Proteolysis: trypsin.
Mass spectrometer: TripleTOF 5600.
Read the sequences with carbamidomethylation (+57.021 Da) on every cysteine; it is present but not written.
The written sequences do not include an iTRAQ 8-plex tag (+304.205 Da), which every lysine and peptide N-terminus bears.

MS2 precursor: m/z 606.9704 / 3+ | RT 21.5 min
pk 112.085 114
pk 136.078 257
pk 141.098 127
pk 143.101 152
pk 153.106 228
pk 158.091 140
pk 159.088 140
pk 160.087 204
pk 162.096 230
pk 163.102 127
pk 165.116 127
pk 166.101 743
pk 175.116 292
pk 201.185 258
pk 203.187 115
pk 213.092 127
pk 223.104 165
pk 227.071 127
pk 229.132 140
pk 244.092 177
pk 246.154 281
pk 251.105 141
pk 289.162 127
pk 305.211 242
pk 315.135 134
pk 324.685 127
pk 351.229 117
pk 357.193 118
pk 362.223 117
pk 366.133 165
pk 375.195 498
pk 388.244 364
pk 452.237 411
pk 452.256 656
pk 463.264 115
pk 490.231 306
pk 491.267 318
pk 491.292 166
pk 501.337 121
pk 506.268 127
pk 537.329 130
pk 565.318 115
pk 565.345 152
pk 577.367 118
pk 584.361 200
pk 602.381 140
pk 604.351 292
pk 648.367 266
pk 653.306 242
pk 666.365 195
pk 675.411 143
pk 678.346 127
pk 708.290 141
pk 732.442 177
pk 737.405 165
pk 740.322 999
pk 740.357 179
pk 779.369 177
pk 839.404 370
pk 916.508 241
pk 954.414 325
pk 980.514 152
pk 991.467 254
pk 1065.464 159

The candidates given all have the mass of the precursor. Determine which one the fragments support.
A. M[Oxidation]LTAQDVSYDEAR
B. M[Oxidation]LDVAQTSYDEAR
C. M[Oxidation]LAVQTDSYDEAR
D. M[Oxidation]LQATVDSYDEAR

M[Oxidation]LTAQDVSYDEAR, choice A.

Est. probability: 99%
Matched peaks:
175.116,y1
246.154,y2
375.195,y3
490.231,y4
740.322,y6
839.404,y7
954.414,y8
452.256,b1
737.405,b4
980.514,b6
158.091,y1-NH3
229.132,y2-NH3
357.193,y3-H2O
1065.464,y9-NH3
501.337,b2-CH4SO
602.381,b3-CH4SO
648.367,b3-H2O
916.508,b6-CH4SO
537.329,a2
136.078,Y immonium
305.211,cleaved tag